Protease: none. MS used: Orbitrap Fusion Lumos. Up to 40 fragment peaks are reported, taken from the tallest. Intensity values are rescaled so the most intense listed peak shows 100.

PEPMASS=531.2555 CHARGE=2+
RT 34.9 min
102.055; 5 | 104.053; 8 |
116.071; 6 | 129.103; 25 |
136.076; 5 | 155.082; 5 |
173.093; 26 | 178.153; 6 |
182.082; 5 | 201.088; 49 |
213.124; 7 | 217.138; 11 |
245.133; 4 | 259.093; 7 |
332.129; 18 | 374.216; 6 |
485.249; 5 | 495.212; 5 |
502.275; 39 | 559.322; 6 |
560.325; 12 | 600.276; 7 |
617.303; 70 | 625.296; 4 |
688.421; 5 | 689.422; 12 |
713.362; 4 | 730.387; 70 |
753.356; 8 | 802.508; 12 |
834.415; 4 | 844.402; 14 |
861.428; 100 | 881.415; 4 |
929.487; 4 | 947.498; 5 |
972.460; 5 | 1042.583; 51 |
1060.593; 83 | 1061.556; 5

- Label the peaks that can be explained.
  {"y3 +RQA": 374.216, "y4 +Q": 502.275, "y5 +D": 617.303, "y6 +L": 730.387, "y7 +M": 861.428, "b2 +AE": 201.088, "b3 +M": 332.129, "b7": 844.402, "b8 +Q": 972.460, "y4-NH3": 485.249, "y5-NH3": 600.276, "y6-NH3": 713.362, "a2": 173.093, "internal ML-CO": 217.138, "internal ML": 245.133, "imm(E)": 102.055, "imm(M)": 104.053}

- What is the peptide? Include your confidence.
  AEMLDQRQA
Confidence in the match: confident
Could also be: -

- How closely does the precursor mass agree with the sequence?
  The computed m/z is 531.2558; the error is therefore -0.7 ppm.